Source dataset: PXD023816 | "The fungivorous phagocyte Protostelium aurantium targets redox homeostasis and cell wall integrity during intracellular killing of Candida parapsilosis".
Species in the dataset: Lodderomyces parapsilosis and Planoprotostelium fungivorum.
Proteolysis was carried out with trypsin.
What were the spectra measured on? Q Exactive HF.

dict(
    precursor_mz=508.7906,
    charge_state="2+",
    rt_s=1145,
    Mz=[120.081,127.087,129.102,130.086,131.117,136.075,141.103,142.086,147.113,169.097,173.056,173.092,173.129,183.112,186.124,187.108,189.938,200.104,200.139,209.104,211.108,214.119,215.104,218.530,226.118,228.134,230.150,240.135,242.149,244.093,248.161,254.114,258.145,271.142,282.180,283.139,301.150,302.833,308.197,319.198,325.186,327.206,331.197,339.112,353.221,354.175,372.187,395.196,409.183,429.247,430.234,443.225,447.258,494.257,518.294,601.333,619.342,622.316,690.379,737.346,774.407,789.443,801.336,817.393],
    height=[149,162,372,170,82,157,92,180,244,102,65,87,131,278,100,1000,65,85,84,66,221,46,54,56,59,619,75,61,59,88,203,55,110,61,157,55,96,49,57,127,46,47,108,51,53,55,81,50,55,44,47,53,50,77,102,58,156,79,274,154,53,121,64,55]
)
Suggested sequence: LNVATAQATK
Assignment confidence: 0.99
Modifications: none
Molecular formula: C43H77N13O15
Theoretical neutral mass: 1015.5662 Da
Share of listed intensity explained: 42%
Backbone bonds with an ion: 8 of 9
Protein match: DUF4394 domain-containing protein (PROFUN_00346, A0A2P6NY77)
Location: 110-119
Species: Planoprotostelium fungivorum
Identified fragments: 129.102 (y1-H2O) | 130.086 (y1-NH3) | 147.113 (y1) | 200.139 (a2) | 211.108 (b2-NH3) | 228.134 (b2) | 230.150 (y2-H2O) | 248.161 (y2) | 271.142 (AQA internal) | 283.139 (TAQ-H2O internal) | 301.150 (TAQ internal) | 319.198 (y3) | 327.206 (b3) | 372.187 (ATAQ internal) | 429.247 (y4-H2O) | 430.234 (y4-NH3) | 447.258 (y4) | 518.294 (y5) | 601.333 (y6-H2O) | 619.342 (y6) | 690.379 (y7) | 789.443 (y8)